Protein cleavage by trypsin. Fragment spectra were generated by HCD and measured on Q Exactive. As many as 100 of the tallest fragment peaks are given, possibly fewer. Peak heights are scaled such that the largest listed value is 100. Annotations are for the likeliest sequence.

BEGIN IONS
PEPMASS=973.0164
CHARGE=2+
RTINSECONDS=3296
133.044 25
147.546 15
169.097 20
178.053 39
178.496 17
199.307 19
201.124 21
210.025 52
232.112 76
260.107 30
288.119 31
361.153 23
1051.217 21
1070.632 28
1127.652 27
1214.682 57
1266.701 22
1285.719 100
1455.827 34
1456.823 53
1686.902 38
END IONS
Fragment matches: y10 1070.632, y11 +G 1127.652, y12 +S 1214.682, y13 +A 1285.719, y15 +GI 1455.827, b2 +C[Carbamidomethyl]V 260.107, b3 +T 361.153, a1 133.044, a2 232.112, internal PA 169.097, internal VT 201.124, internal TEG 288.119, y15 13C 1456.823
Hits:
1. C[Carbamidomethyl]VTEGIASGAVRPLPATVF (90%)
Calculated mass: 1944.0139 Da
Precursor mass error: +2.2 ppm
Backbone bonds with an ion: 7 of 18
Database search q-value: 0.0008
Neutral mass: 1944.018 Da
Residues the ladder does not order: C1-V2, G5-I6, A10-F19